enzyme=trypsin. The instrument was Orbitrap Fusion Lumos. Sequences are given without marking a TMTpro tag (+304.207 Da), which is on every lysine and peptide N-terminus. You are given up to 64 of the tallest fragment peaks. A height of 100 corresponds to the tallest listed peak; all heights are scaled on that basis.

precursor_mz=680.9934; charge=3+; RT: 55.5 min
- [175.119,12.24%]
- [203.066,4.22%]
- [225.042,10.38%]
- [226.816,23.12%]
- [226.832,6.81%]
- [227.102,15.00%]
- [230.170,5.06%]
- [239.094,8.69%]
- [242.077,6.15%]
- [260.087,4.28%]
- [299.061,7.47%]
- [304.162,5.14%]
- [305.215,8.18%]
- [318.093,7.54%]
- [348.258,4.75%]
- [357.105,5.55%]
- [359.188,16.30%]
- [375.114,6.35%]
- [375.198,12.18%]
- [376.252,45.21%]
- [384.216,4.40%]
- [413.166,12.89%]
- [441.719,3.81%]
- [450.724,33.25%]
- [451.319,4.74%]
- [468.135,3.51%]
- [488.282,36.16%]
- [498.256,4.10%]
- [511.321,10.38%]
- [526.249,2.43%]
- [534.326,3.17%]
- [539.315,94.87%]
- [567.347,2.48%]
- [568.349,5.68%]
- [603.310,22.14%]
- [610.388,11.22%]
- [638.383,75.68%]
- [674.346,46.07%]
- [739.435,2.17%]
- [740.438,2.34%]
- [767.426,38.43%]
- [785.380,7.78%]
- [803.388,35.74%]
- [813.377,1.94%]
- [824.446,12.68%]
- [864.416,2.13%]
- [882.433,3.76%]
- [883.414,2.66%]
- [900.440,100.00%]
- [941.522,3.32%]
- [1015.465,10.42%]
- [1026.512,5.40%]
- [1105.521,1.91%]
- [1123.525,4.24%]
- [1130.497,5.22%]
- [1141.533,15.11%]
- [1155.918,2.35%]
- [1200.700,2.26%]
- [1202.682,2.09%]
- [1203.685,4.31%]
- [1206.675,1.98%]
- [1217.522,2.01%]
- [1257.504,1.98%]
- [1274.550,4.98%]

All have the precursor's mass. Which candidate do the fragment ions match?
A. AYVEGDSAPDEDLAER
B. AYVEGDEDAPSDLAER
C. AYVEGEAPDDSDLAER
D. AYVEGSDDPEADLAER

The answer is D. Count of matched b and y ions: 14 for A, 12 for B, 12 for C and 20 for D.

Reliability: 0.99
Assigned peaks: [(175.119, "y(1)"), (203.066, "int SD"), (227.102, "int PE"), (242.077, "int GSD-18"), (260.087, "int GSD"), (304.162, "y(2)"), (305.215, "intact tag"), (318.093, "int SDD"), (348.258, "a(1)"), (375.114, "int GSDD"), (375.198, "y(3)"), (376.252, "b(1)"), (413.166, "int DPEA"), (441.719, "y(8)-18(2+)"), (450.724, "y(8)(2+)"), (488.282, "y(4)"), (511.321, "a(2)"), (526.249, "int PEADL"), (539.315, "b(2)"), (603.310, "y(5)"), (610.388, "a(3)"), (638.383, "b(3)"), (674.346, "y(6)"), (739.435, "a(4)"), (767.426, "b(4)"), (785.380, "y(7)-18"), (803.388, "y(7)"), (824.446, "b(5)"), (882.433, "y(8)-18"), (883.414, "y(8)-17"), (900.440, "y(8)"), (1015.465, "y(9)"), (1026.512, "b(7)"), (1123.525, "b(8)-18"), (1130.497, "y(10)"), (1141.533, "b(8)"), (1217.522, "y(11)"), (1274.550, "y(12)")]